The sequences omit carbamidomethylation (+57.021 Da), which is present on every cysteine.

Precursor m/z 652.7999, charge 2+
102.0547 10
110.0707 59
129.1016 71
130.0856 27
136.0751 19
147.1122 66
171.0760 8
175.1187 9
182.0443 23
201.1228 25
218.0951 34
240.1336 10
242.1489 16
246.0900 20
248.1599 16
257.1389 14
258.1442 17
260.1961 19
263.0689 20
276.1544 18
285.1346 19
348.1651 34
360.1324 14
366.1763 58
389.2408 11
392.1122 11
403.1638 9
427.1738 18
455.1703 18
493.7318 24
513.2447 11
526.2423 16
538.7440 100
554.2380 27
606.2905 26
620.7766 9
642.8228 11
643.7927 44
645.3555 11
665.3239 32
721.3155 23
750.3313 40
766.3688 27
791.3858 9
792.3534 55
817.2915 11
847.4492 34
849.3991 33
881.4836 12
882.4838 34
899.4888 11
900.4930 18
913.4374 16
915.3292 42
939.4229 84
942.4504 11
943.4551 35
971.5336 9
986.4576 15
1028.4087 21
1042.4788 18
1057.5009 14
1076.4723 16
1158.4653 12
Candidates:
1. EVHFADGCQ(+0.98)LK, firm, 99%
Modified residues: deamidation on Q9 | Calculated monoisotopic mass: 1303.5867 Da | Precursor mass error: -1.1 ppm | Backbone bonds with an ion: 8 of 10 | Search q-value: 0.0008 | Observed mass: 1303.585 Da
Peak annotations: 538.74 -> y9^2 | 939.42 -> y8 | 129.10 -> y1-H2O | 147.11 -> y1 | 110.07 -> immonium H | 366.18 -> b3 | 792.35 -> y7 | 643.79 -> prec-H2O^2 | 348.17 -> b3-H2O | 130.09 -> y1-NH3 | 606.29 -> y5 | 201.12 -> a2 | 721.32 -> y6 | 260.20 -> y2 | 285.13 -> internal-HF | 1076.47 -> y9 | 257.14 -> internal-HF-CO | 389.24 -> y3 | 513.24 -> b4 | 102.05 -> a1 | 403.16 -> internal-CQ(+0.98)L

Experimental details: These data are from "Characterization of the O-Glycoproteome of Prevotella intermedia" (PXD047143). The sample was obtained from Prevotella intermedia ATCC 25611 = DSM 20706. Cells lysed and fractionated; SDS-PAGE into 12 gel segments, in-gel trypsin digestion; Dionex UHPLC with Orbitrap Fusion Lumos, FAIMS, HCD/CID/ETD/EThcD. Experimental condition: strain: ATCC 25611. Proteolysis: trypsin. Which instrument? Orbitrap Fusion Lumos.